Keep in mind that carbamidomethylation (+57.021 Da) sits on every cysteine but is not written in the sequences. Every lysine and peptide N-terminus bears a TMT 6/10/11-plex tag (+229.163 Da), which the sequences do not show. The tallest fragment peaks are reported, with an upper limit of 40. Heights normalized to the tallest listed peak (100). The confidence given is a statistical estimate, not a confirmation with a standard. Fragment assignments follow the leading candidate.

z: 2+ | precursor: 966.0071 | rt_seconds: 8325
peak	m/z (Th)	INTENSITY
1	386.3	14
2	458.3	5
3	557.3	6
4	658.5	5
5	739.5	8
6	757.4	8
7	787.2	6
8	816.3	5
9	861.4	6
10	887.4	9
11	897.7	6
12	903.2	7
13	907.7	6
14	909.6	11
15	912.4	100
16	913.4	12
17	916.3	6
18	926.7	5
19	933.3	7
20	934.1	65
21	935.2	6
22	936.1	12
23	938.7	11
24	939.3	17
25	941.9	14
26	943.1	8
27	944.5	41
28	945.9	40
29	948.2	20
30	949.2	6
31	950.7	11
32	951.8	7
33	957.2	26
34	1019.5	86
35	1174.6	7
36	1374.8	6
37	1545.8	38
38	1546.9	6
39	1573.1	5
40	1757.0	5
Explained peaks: 386.3 y3 +PNR, 912.4 y8, 1174.6 y10 +FD, 1374.8 y12 +TV, 458.3 b2 +VE, 557.3 b3 +V, 658.5 b4 +T, 757.4 b5 +V, 1019.5 b7 +FD, 1545.8 b12, 1757.0 b14 +PN, 739.5 b5-H2O, 957.2 precursor-H2O 2+, 913.4 y8 13C, 1546.9 b12 13C
Top hit: VEVTVFDPNSLDPNR [0.99]
Modifications: only the fixed ones; Elemental formula: C82[13C]4H136N21[15N]O28; Calculated mass: 1929.9999 Da; Precursor mass error: -0.1 ppm; Share of listed intensity explained: 50%; Bonds covered: 7 of 14; Protein's organism: Mus musculus; Precursor neutral mass: 1930.000 Da; Residues whose order the peaks leave open: V1-E2, F6-D7, P8-D12, P13-N14

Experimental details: Sample organism: Mus musculus. Experimental condition: strain: NIH3T3; material: cell lysate; extract: biotinylated 20(S)-hydroxycholesterol probe pulldown; method: TMT6plex labelling, real-time search. Digested with trypsin. Fragmentation was done with CID. The fragment scans are low resolution (about ±0.5 m/z).